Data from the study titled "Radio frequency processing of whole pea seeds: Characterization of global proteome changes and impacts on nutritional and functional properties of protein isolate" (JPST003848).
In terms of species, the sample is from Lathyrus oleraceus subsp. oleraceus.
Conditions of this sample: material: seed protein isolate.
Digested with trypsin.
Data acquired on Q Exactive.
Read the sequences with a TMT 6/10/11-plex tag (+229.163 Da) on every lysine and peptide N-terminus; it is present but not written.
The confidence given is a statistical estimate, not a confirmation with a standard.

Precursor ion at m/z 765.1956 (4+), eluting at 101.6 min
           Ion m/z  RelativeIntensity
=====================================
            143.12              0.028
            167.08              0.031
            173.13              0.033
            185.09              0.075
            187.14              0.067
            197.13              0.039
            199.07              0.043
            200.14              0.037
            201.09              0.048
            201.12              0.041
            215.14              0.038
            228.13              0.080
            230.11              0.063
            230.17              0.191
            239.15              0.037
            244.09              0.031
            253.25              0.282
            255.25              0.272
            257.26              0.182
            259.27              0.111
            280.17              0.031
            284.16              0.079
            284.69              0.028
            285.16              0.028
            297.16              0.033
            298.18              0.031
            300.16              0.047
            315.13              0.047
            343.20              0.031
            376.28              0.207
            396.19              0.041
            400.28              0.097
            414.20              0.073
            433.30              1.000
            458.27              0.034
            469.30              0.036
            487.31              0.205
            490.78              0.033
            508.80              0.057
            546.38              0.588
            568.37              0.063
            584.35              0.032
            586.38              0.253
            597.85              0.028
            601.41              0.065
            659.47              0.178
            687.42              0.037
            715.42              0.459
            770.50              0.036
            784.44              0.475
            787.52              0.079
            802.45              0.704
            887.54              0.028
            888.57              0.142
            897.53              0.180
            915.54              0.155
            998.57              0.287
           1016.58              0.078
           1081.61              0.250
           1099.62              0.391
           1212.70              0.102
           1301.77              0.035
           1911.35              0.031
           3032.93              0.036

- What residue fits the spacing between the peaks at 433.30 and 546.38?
  Gap of 113.08 observed, consistent with residue mass 113.08 for leucine or isoleucine (L/I).

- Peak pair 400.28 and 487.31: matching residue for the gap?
  Observed difference: 87.03. Matching residue: serine (S). Residue mass: 87.03.

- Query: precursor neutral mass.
  Result 3056.753 Da; calc: (m/z − 1.00728) × 4.

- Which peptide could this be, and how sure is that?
  AVSVESLTTIEGLNIAENVTQLIGK
Estimated probability: 99%

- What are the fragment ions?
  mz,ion
433.30,y2
802.45,b6
546.38,y3
784.44,b6-H2O
715.42,b5
1099.62,b9-H2O
998.57,b8-H2O
586.38,b4
376.28,y1
487.31,b3
230.17,cleaved tag
897.53,b7-H2O
659.47,y4
915.54,b7
888.57,y6
1212.70,b10-H2O
400.28,b2
228.13,internal LN
787.52,y5
1016.58,b8
414.20,internal EGLN
187.14,internal LT-CO
230.11,internal TQ
568.37,b4-H2O
201.09,internal AE
315.13,internal AEN
300.16,internal IEG
201.12,internal SL
197.13,internal LT-H2O
215.14,internal LT
200.14,internal LN-CO
687.42,a5
469.30,b3-H2O
770.50,y5-NH3
1301.77,y10
173.13,internal SL-CO
343.20,internal TQL
244.09,internal EN
887.54,a7
285.16,internal GLN

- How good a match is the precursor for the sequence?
  Theory gives m/z 765.1916; the error is then +5.2 ppm.

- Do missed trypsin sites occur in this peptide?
  None.

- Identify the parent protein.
  Cysteine synthase (KIW84_073094, A0A9D4VMZ2, Pisum sativum), residues 54 to 78.